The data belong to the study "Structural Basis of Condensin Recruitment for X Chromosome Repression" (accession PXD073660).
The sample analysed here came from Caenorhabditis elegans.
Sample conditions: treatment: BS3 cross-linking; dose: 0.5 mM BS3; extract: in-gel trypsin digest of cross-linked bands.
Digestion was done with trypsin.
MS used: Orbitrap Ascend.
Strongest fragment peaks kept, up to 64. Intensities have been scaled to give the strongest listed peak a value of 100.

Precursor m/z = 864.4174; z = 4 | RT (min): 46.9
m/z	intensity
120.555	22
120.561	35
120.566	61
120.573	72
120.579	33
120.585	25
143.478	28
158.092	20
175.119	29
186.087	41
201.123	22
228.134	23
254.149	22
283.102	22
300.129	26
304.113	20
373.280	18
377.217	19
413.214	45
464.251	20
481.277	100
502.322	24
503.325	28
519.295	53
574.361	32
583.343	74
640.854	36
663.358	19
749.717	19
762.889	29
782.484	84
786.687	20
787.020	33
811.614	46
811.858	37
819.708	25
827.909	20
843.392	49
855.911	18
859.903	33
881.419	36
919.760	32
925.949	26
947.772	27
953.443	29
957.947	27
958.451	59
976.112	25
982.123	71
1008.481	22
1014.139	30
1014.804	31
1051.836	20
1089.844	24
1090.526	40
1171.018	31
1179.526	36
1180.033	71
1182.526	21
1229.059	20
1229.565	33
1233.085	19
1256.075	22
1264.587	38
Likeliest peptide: NANLISTDIAVDNDVNMEEDDKPGPSRPATVR at M+1 (0.40); else NANLISTDIAVDNDVN[Deamidated]MEEDDKPGPSRPATVR (0.20); else NANLISTDIAVDN[Deamidated]DVNMEEDDKPGPSRPATVR (0.20); else anything else (0.20)
Neutral mass: 3453.640 Da (M+1 peak)
Labelled peaks, assuming the first: a2 (158.092), y1 (175.119), b2 (186.087), b3-NH3 (283.102), b3 (300.129), b4 (413.214), y10++ (519.295), y11++ (583.343), y12++ (640.854), y14++ (762.889), precursor-NH3++++ (859.903), y26+++ (947.772)